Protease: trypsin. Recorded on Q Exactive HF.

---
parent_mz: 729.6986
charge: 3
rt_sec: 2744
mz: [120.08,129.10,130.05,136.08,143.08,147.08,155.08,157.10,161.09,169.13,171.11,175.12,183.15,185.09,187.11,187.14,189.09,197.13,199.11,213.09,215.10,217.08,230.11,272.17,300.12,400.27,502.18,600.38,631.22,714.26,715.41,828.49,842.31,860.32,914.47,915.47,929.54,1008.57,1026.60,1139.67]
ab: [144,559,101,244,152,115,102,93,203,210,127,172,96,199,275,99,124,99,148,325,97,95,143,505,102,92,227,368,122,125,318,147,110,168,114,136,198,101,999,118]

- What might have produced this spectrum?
  #1 STPDSSDETQLPTIDSIKPR [99%]

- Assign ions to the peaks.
  175.12 y1, 272.17 y2, 400.27 y3, 600.38 y5, 715.41 y6, 828.49 y7, 929.54 y8, 1026.60 y9, 1139.67 y10, 189.09 b2, 161.09 a2, 171.11 int(TP-CO), 185.09 int(PD-CO), 199.11 int(TP), 213.09 int(PD), 230.11 int(TQ), 300.12 int(PDS), 502.18 int(PDSSD), 631.22 int(PDSSDE)